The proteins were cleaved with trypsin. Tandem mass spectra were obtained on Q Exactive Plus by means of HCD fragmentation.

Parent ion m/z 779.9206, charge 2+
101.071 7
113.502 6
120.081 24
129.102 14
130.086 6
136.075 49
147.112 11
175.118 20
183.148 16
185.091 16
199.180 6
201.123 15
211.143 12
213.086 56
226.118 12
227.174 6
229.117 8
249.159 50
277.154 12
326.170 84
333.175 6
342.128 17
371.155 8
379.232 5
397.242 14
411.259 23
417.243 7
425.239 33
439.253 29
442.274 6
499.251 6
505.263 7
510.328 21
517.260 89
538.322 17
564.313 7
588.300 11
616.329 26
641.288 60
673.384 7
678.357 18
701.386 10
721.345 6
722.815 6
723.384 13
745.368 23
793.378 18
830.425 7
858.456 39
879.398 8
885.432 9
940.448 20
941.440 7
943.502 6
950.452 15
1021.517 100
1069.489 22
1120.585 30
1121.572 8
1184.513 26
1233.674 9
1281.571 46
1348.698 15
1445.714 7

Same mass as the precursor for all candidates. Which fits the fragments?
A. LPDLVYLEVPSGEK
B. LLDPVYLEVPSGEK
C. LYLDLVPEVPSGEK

Option: A; peptide: LPDLVYLEVPSGEK.

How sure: 99%
Peaks accounted for:
m/z 1021.517: y(9)
m/z 517.260: y(5)
m/z 326.170: b(3)
m/z 213.086: internal PD
m/z 249.159: internal YL-28
m/z 136.075: Y immonium
m/z 858.456: y(8)
m/z 425.239: internal PDLV
m/z 1120.585: y(10)
m/z 439.253: b(4)
m/z 616.329: y(6)
m/z 745.368: y(7)
m/z 411.259: a(4)
m/z 510.328: a(5)
m/z 538.322: b(5)
m/z 185.091: internal PS
m/z 183.148: a(2)
m/z 201.123: internal DL-28
m/z 1348.698: y(12)
m/z 129.102: y(1)-18
m/z 723.384: y(13)^2+
m/z 211.143: b(2)
m/z 277.154: internal YL
m/z 147.112: y(1)
m/z 588.300: internal PDLVY
m/z 701.386: b(6)
m/z 1233.674: y(11)
m/z 371.155: internal PSGE
m/z 229.117: internal DL
m/z 505.263: internal VYLE
m/z 130.086: y(1)-17
m/z 943.502: b(8)
m/z 499.251: y(5)-18
m/z 333.175: y(3)